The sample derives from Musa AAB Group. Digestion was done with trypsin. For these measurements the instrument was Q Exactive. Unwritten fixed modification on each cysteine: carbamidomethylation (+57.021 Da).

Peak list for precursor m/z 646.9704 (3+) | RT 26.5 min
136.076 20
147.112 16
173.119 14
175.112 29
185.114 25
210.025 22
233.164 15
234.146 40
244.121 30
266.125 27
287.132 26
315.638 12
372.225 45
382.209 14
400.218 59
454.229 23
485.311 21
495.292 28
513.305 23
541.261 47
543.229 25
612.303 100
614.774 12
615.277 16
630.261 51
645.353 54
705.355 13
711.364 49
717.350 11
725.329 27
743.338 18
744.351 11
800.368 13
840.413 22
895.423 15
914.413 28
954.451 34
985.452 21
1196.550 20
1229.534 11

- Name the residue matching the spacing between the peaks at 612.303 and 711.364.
  Spacing 99.061 -> valine (V), residue mass 99.068.

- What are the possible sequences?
  HQYNSLGGGANEVASGYSK
Est. probability: 0.99

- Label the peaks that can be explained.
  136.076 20 immonium Y
147.112 16 y1
173.119 14 n/a
175.112 29 n/a
185.114 25 n/a
210.025 22 n/a
233.164 15 n/a
234.146 40 y2
244.121 30 n/a
266.125 27 b2
287.132 26 n/a
315.638 12 b5++
372.225 45 n/a
382.209 14 n/a
400.218 59 n/a
454.229 23 y4
485.311 21 n/a
495.292 28 n/a
513.305 23 n/a
541.261 47 y5
543.229 25 b4
612.303 100 y6
614.774 12 b12++
615.277 16 b12++ isotope
630.261 51 b5
645.353 54 n/a
705.355 13 n/a
711.364 49 y7
717.350 11 n/a
725.329 27 b6-H2O
743.338 18 b6
744.351 11 n/a
800.368 13 b7
840.413 22 y8
895.423 15 n/a
914.413 28 b9
954.451 34 y9
985.452 21 b10
1196.550 20 y13
1229.534 11 n/a